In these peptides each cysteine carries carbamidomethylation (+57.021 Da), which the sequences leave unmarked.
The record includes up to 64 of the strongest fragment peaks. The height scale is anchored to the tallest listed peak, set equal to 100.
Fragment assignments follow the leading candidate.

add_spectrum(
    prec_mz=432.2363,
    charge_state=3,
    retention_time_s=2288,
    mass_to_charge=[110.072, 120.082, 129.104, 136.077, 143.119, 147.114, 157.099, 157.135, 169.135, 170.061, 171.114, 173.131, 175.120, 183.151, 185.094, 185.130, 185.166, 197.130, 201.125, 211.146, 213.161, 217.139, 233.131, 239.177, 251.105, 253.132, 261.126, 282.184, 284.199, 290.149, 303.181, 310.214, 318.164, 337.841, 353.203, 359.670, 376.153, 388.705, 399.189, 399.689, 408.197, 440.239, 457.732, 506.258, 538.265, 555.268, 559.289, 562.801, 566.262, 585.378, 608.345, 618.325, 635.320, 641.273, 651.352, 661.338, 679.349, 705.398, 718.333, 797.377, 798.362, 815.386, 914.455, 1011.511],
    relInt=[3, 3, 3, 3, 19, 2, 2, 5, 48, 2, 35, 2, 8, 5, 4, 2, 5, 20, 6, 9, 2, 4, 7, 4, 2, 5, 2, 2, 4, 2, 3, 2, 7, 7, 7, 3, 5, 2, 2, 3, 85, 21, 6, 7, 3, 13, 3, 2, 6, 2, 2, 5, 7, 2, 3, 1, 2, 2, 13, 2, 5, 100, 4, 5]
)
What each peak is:
  815.386 y6
  408.197 y6++
  169.135 int. PV-CO
  171.114 b2
  440.239 y3
  197.130 int. PV
  143.119 a2
  718.333 y5
  555.268 y4
  211.146 int. LP
  175.120 y1
  233.131 int. PY-CO
  337.841 y8+++
  506.258 y8++
  457.732 y7++
  1011.511 y8
  183.151 int. LP-CO
  798.362 y6-NH3
  376.153 int. PYD
  157.135 int. AL-CO
  914.455 y7
  284.199 b3
  136.077 Imm-Y
  303.181 y2
  110.072 Imm-H
  359.670 y5++
  399.189 y6-H2O++
  562.801 y9++
  310.214 int. LPV
  261.126 int. PY
  797.377 y6-H2O
  282.184 int. ALP
  641.273 int. PYDHQ
  185.130 int. AL
Best candidate: VALPVPYDHQR
Posterior probability: 0.99
Not ruled out: none in contention
Molecular formula: C59H91N17O16
Calculated monoisotopic mass: 1293.6830 Da
Error: +3.2 ppm
Matched intensity: 82%
Cleavages seen: 9 of 10
Taxon: Homo sapiens

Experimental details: Species of origin: Homo sapiens. Fragmentation mode: HCD.